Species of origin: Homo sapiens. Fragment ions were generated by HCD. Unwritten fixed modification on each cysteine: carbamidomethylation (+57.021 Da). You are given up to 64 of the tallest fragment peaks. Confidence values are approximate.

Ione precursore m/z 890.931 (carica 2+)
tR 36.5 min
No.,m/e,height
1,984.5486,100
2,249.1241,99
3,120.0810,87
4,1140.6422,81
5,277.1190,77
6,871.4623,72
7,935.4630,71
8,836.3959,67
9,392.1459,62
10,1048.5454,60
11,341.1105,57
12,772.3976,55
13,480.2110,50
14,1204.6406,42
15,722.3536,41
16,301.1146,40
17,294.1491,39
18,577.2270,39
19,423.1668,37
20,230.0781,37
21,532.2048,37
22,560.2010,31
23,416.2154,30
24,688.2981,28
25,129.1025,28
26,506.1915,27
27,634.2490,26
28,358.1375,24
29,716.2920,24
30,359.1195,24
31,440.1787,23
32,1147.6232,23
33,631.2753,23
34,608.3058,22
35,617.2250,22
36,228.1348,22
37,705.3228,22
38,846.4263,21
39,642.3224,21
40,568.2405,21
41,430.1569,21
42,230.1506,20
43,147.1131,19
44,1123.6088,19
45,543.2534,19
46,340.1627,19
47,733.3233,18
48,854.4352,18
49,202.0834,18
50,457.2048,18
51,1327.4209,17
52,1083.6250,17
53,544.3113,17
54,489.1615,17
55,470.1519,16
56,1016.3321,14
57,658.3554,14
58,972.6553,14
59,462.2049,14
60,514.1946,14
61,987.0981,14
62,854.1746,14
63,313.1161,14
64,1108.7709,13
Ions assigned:
147.1131	y1
294.1491	y2
480.2110	y4
608.3058	y5
722.3536	y6
836.3959	y7
935.4630	y8
1048.5454	y9
1147.6232	y10
1204.6406	y11
277.1190	b2
392.1459	b3
506.1915	b4
577.2270	b5
634.2490	b6
733.3233	b7
129.1025	y1-H2O
230.1506	y2-CH4SO
416.2154	y4-CH4SO
462.2049	y4-H2O
544.3113	y5-CH4SO
658.3554	y6-CH4SO
705.3228	y6-NH3
772.3976	y7-CH4SO
871.4623	y8-CH4SO
984.5486	y9-CH4SO
1083.6250	y10-CH4SO
1140.6422	y11-CH4SO
489.1615	b4-NH3
560.2010	b5-NH3
617.2250	b6-NH3
716.2920	b7-NH3
642.3224	b12-H2O++
249.1241	a2
202.0834	int. DN-CO
228.1348	int. AGV
230.0781	int. DN
301.1146	int. DNA
341.1105	int. EDN-H2O
358.1375	int. DNAG
359.1195	int. EDN
430.1569	int. EDNA
120.0810	imm. F
Best match: FEDNAGVIVNNKGEM(ox)K
Conf.: 0.99
Modified residues: oxidation on M15
Species: Homo sapiens
Neutral mass: 1779.847 Da